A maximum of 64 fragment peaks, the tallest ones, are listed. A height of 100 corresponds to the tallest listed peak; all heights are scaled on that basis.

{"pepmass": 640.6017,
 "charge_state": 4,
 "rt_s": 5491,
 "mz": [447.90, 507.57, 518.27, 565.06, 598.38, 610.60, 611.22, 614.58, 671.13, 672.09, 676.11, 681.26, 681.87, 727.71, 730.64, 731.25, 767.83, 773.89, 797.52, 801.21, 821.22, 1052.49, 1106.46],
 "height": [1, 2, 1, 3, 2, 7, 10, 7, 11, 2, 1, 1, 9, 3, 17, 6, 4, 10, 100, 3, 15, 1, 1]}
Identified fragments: 565.06 (y10^2), 614.58 (y11^2 +V), 671.13 (y12^2 +I), 727.71 (y13^2 +I), 801.21 (y14^2 +F), 681.87 (y18^3), 730.64 (y19^3 +F), 797.52 (y21^3 +AE), 821.22 (y22^3 +A), 518.27 (b5), 610.60 (b11^2), 773.89 (b14^2 +IVD)
Best match: VAAEFPDTKFIIVDSVVDKPNVR
Match probability: 90%
Modifications: none
Calculated monoisotopic mass: 2558.3744 Da
Measured neutral mass: 2558.378 Da
Residues whose order the peaks leave open: A3-E4, P6-K9, S15-R23

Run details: Digestion: trypsin. The mass spectrometer used was LTQ Orbitrap, with CID as the fragmentation method. Fragment tolerance: 0.5 m/z.